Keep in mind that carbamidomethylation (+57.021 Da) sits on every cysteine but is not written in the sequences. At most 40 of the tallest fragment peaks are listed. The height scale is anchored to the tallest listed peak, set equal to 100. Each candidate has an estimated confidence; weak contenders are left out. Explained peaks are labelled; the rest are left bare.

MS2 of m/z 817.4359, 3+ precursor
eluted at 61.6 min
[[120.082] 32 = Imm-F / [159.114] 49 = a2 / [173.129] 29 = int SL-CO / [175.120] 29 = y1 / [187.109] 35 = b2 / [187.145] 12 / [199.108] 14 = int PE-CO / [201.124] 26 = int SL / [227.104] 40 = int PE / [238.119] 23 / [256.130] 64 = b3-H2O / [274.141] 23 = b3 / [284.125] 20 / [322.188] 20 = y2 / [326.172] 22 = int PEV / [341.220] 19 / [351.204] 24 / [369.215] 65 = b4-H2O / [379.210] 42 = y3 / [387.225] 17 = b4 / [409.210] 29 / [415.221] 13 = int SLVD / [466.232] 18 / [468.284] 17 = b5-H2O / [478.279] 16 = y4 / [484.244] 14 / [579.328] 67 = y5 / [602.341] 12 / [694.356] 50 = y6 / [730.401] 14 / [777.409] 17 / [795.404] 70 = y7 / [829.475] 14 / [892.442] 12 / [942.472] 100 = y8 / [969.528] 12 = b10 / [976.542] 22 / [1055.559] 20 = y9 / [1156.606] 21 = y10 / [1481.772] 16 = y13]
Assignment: SVSLVDPGTLPEVTLFTDTVGFR (prob. 99%)
PTMs: none | Formula: C111H176N26O36 | Calculated mass: 2449.2741 Da | Error: +4.8 ppm | Explained intensity: 78% | Source protein: Protein-arginine deiminase type-1 (PADI1, Q9ULC6) | Residues: 268-290 | Taxon: Homo sapiens | Precursor neutral mass: 2449.286 Da | Order not fixed by the main ion series: S1-V2, V5-L10, P11-V13

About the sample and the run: The biological material was derived from Homo sapiens. Method used for fragmentation: HCD.